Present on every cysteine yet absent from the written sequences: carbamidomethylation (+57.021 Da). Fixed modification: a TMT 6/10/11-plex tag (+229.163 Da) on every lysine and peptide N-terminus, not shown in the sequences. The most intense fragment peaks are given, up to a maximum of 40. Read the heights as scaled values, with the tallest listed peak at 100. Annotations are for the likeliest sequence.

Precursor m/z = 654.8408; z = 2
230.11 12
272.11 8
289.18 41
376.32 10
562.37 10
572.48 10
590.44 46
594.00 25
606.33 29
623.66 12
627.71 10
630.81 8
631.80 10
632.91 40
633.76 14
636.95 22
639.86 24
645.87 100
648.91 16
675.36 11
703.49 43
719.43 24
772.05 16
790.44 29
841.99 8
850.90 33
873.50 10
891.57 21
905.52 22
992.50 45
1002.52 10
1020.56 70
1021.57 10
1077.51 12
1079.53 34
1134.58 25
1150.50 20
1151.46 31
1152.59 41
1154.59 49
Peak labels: {"y3+ +GGR": 289.18, "y6+ +STE": 606.33, "y7+ +L": 719.43, "y8+ +W": 905.52, "y9+ +S": 992.50, "b3+ +SSW": 590.44, "b4+ +L": 703.49, "b5+ +S": 790.44, "b6+ +T": 891.57, "b7+ +E": 1020.56, "b8+ +G": 1077.51, "b9+ +G": 1134.58, "y3-NH3+": 272.11, "b3-H2O+": 572.48, "b6-H2O+": 873.50, "b7-H2O+": 1002.52, "a2+": 376.32, "a3+": 562.37, "a4+": 675.36, "p-H2O++": 645.87, "b7+ isotope": 1021.57}
ID: SSWLSTEGGR (0.99)
Chemical formula: C53[13C]4H90N15[15N]O19; Precursor mass error: -0.2 ppm; Intensity explained: 58%; Bond coverage: 9 of 9; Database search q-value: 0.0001; From protein: Rab11 family-interacting protein 5 (RAB11FIP5, Q9BXF6); Neutral mass: 1307.667 Da

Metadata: Sample: Homo sapiens. Digestion enzyme: trypsin. Mass spectrometer Orbitrap Fusion Lumos, fragmentation CID. Low-resolution MS/MS; allow 0.5 m/z on fragment masses.